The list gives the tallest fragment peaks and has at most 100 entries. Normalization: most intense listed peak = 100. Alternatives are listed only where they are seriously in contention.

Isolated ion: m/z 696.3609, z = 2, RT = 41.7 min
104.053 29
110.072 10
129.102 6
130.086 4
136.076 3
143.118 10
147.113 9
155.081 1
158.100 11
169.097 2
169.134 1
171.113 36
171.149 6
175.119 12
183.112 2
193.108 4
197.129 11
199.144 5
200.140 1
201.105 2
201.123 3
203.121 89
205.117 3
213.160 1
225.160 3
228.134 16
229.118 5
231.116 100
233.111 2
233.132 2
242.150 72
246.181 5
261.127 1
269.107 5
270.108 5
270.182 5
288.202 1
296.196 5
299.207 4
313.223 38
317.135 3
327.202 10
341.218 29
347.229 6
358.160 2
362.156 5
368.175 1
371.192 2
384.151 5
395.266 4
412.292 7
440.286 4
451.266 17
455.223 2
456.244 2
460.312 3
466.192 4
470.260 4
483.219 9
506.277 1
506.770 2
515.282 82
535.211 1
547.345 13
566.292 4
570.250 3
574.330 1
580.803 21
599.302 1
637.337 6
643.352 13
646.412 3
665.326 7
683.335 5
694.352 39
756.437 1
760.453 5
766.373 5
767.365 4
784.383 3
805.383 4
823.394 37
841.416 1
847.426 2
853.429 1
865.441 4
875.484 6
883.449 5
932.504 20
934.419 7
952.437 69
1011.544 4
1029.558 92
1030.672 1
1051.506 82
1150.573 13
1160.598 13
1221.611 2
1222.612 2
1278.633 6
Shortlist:
1. LGAVVEEGADYLR	99%
Formula: C61H98N16O21
Error: -1.4 ppm
Share of listed intensity explained: 43%
Bonds covered: 12 of 12
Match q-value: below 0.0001
Species: Cupriavidus necator
Neutral mass: 1390.707 Da
Matched peaks: Imm-Y = 136.076, a2 = 143.118, b2 = 171.113, y1 = 175.119, GAV internal = 228.134, b3 = 242.150, AVV internal = 270.182, y2 = 288.202, a4 = 313.223, GAVV internal = 327.202, b4 = 341.218, VEE internal = 358.160, a5 = 412.292, b5 = 440.286, y3 = 451.266, y4 = 566.292, y5 = 637.337, y6 = 694.352, y7-H2O = 805.383, y7 = 823.394, y8-H2O = 934.419, y8 = 952.437, y9 = 1051.506, y10 = 1150.573, y11 = 1221.611, y11 13C = 1222.612, y12 = 1278.633

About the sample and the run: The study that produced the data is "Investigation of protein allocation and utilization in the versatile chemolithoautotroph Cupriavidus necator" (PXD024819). Species sampled: Cupriavidus necator H16. Sample details: strain: H16 (DSM 428); genome: GCA_000009285.2; material: whole cells; setting: chemostat steady state; medium: minimal medium, ammonium limitation (fructose carbon source); dilution rate: 0.20 per hour. The protein sample was treated with trypsin for digestion. The instrument was Q Exactive HF, and the fragmentation method was HCD.